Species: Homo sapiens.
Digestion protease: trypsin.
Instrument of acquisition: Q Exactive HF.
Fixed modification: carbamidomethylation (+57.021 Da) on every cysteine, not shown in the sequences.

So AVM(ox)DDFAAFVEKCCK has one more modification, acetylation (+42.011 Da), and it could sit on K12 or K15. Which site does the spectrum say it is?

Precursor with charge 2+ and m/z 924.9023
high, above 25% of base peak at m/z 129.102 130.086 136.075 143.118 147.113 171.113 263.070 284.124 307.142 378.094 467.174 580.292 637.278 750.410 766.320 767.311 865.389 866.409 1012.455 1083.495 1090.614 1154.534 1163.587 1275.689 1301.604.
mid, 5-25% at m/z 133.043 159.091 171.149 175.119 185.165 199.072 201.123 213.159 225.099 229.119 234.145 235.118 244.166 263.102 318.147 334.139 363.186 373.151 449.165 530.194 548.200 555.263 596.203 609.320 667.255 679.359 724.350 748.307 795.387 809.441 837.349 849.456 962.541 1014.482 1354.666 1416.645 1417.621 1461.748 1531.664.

It sits on K12: AVM(ox)DDFAAFVEK(ac)CCK. The ions y1 at 147.113, y2 at 307.142 and y3 at 467.174 fit K12 and not K15.

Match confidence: fairly high, 90%
Ions assigned: 129.102 y1-H2O, 130.086 y1-NH3, 133.043 Imm-C(cam), 143.118 a2, 147.113 y1, 171.113 b2, 201.123 internal-VE-CO, 229.119 internal-VE, 263.070 internal-M(ox)D, 263.102 internal-DF, 307.142 y2, 318.147 b3, 334.139 internal-DFA, 378.094 internal-M(ox)DD, 449.165 y3-H2O, 467.174 y3, 530.194 b5-H2O, 548.200 b5, 637.278 y4, 748.307 b7-H2O, 766.320 b7, 837.349 b8, 865.389 y6, 1012.455 y7, 1083.495 b10, 1154.534 y9, 1301.604 y10, 1416.645 y11, 1531.664 y12